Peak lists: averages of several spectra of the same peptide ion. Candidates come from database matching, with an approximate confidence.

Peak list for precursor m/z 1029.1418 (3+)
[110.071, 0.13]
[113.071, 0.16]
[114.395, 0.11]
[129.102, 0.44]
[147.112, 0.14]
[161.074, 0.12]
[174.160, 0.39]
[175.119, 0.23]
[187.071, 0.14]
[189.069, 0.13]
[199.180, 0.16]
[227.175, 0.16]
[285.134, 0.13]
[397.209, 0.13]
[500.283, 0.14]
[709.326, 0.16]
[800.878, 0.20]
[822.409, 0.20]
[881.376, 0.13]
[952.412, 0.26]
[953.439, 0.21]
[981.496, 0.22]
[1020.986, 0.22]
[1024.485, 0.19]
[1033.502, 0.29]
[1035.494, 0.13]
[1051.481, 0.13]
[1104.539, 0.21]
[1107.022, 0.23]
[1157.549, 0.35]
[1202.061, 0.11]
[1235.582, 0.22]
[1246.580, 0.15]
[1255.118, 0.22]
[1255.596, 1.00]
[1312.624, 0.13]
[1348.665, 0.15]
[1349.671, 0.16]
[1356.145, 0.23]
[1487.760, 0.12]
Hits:
* FHNGNLPLHEN[+0.9840]GMQIHAYN[+0.9840]GDEVVYSK	50%
* other	50%
Peaks accounted for: {"imm. H": 110.071, "y1-H2O": 129.102, "y1": 147.112, "b2": 285.134, "y3": 397.209, "y7-NH3": 822.409, "y21^2": 1202.061}

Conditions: The origin of the sample is Escherichia coli. Fragmented using HCD.